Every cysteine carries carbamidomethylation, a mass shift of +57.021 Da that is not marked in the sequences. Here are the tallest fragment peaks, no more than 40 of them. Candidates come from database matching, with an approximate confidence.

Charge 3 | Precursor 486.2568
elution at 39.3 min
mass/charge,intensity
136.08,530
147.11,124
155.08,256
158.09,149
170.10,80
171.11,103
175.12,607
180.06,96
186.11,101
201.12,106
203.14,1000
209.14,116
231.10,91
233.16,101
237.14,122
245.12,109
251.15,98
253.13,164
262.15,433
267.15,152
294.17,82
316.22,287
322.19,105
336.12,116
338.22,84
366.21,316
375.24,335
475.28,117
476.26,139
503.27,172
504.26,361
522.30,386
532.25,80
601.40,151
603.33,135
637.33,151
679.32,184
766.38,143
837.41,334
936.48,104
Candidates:
- QAALHVAEDFISR (confidence 99%)
Modified residues: none | Chemical formula: C64H101N19O20 | Theoretical neutral mass: 1455.7470 Da | Error: +1.1 ppm | Matched intensity: 55% | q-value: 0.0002 | Protein match: Macrophage-capping protein (CAPG, A0A3Q2H7R9) | Protein positions: 413-425 | Measured neutral mass: 1455.749 Da | Stretches of unproven order: Q1-H5
Peak annotations: y1 = 175.12, y2 = 262.15, y4 = 522.30, b5-NH3 = 504.26, y3 = 375.24, y7 = 837.41, b4-H2O = 366.21, b5-H2O = 503.27, b3-H2O = 253.13, y5 = 637.33, y1-NH3 = 158.09, y6 = 766.38, b6-NH3 = 603.33, int(HV) = 237.14, int(HV-CO) = 209.14, y2-NH3 = 245.12, int(IS) = 201.12, int(ALH) = 322.19, y8 = 936.48, int(VA) = 171.11, int(LH) = 251.15

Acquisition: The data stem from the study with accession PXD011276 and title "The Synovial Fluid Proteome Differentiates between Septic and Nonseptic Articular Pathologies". The sample was sourced from Equus caballus. Experimental condition: material: synovial fluid; health: healthy; collection: post mortem, abattoir; extract: ProteoMiner low-abundance protein enrichment, on-bead tryptic digest. For digestion, trypsin was used. Acquired on Q Exactive.